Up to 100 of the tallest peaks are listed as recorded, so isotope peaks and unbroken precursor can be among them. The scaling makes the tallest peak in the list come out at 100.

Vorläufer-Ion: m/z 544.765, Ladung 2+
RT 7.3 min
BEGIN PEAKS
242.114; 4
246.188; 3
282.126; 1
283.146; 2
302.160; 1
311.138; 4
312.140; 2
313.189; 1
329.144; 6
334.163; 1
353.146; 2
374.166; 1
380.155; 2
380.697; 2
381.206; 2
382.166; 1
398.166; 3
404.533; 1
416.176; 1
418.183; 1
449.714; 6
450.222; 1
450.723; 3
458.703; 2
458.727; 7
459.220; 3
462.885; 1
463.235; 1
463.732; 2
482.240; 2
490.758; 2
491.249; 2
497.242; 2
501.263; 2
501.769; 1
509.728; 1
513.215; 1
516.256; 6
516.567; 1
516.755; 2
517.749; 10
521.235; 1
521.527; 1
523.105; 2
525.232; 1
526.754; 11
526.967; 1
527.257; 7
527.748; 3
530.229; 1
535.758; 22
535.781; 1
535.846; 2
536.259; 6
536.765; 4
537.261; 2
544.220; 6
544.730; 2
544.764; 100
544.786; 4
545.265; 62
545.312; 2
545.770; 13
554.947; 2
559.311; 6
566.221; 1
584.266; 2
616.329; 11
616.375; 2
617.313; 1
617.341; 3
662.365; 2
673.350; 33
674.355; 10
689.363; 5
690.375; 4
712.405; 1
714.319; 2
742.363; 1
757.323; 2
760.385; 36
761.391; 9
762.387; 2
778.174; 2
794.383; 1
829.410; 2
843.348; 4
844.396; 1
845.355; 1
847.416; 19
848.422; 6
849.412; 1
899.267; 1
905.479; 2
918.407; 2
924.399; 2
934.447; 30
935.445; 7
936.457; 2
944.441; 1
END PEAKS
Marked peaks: b3 (242.11), b4-H2O (311.14), b4-H2O 13C (312.14), b4 (329.14), y8^2 (380.70), b5-H2O (398.17), b5 (416.18), y10-H2O^2 (458.73), y10-NH3^2 (459.22), y11^2 (516.26), y11^2 13C (516.76), b7 (530.23), p-H2O^2 (535.76), p-H2O^2 13C (536.26), p-H2O^2 13C2 (536.77), p^2 (544.76), p^2 13C (545.27), p^2 13C2 (545.77), y5 (559.31), y6 (616.33), y7 (673.35), y7 13C (674.36), b9 (714.32), y8-H2O (742.36), y8 (760.39), y8 13C (761.39), y9-H2O (829.41), b10 (843.35), y9 (847.42), y9 13C (848.42), b11-H2O (924.40), y10 (934.45), y10 13C (935.45)
Proposed sequence: GPSSSGGPSQ[+0.9840]VK
Probability: 0.95
Modifications: deamidation on Q10 | Chemical formula: C44H73N13O19 | Share of listed intensity explained: 74% | Cleavages seen: 9 of 11 | Measured neutral mass: 1087.515 Da

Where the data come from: Sample from Bos taurus. Experimental condition: material: feces; setting: rewilded free-ranging herd, forest and coastal foraging; extract: microbial cell protein, in-gel tryptic digest. Digestion: trypsin. The measurements were made on timsTOF Pro.